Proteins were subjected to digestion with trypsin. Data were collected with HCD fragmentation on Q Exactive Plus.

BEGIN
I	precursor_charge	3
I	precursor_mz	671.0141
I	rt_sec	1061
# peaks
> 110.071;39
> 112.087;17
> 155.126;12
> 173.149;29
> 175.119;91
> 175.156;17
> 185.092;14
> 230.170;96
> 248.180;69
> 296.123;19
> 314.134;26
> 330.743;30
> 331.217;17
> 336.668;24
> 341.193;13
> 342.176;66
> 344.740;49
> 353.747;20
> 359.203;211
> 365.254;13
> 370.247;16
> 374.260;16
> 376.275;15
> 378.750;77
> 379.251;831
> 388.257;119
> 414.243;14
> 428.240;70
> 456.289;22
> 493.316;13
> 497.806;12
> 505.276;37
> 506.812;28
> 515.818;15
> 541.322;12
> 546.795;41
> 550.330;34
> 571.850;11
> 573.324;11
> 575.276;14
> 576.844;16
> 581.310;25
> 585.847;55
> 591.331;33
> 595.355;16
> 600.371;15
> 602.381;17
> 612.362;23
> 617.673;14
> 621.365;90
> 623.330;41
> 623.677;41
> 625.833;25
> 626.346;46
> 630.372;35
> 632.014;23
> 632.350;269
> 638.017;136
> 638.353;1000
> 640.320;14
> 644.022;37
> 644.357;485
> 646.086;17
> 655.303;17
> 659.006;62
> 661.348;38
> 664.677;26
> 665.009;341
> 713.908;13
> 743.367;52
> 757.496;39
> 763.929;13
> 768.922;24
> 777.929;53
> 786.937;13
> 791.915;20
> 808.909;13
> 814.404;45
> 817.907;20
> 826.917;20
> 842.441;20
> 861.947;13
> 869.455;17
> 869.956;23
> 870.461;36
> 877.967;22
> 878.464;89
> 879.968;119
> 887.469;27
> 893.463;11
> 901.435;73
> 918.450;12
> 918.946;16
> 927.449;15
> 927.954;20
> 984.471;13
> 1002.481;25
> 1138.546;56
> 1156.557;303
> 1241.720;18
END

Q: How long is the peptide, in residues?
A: 15 residues long.

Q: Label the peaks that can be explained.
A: 175.119 [y1 +R]; 359.203 [y3 +PS]; 575.276 [y5 +SE]; 336.668 [y6++ +P]; 743.367 [y7 +A]; 814.404 [y8 +A]; 901.435 [y9 +S]; 1002.481 [y10 +T]; 1156.557 [y12 +PG]; 331.217 [b1 +(tmt)-T]; 344.740 [b2++ +K(tmt)]; 428.240 [b3++ +S(ph)]; 505.276 [b5++ +PG]; 826.917 [b12++]; 341.193 [y3-H2O]; 342.176 [y3-NH3]; 655.303 [y6-NH3]; 984.471 [y10-H2O]; 1138.546 [y12-H2O]; 791.915 [y14-H3PO4++]; 757.496 [b3-H3PO4]; 379.251 [b3-H3PO4++]; 456.289 [b5-H3PO4++]; 506.812 [b6-H3PO4++]; 546.795 [b6-H2O++]; 550.330 [b7-H3PO4++]; 585.847 [b8-H3PO4++]; 625.833 [b8-H2O++]; 1241.720 [b9-H3PO4]; 621.365 [b9-H3PO4++]; 661.348 [b9-H2O++]; 777.929 [b12-H3PO4++]; 817.907 [b12-H2O++]; 638.353 [p-H3PO4+++]; 665.009 [p-H2O+++]; 185.092 [internal PS]; 296.123 [internal PSE-H2O]; 314.134 [internal PSE]; 112.087 [Imm-R-NH3]; 230.170 [whole tag]

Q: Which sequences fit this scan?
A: (tmt)-TK(tmt)S(ph)PGTSAAPSEPSR, 99%

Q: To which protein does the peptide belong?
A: UV excision repair protein RAD23 (rad23aa, Q6AXI3), residues 77 to 91.

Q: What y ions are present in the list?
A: y1, y3, y5, y6, y7, y8, y9, y10 and y12.

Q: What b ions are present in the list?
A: b1, b2, b3, b5 and b12.